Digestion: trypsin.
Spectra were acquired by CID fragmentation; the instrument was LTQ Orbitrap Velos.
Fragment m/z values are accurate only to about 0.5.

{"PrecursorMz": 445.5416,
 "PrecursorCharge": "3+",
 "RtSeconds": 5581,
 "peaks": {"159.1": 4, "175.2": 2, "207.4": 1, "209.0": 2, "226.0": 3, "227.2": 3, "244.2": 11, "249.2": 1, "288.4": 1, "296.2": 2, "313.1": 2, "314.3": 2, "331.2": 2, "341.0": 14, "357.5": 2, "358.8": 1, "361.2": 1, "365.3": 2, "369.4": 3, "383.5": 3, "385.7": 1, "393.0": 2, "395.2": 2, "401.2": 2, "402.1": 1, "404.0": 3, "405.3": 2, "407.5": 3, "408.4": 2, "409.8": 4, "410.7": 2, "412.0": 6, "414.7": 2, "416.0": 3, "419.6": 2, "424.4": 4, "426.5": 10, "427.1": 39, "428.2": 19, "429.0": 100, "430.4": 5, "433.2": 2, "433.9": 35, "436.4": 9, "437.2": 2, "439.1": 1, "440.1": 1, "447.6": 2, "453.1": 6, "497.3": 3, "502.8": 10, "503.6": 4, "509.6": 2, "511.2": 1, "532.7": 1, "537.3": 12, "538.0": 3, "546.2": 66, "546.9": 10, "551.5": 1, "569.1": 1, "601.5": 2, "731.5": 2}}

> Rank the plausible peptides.
#1 DQSVSSSFAGGHR (99%)

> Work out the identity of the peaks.
244.2 → b2
369.4 → y3
409.8 → y8++
426.5 → y4
430.4 → b4
497.3 → y5
502.8 → y10++
537.3 → y11-H2O++
546.2 → y11++
731.5 → y7

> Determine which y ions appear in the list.
y3, y4, y5, y7, y8, y10 and y11.

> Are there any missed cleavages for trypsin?
No.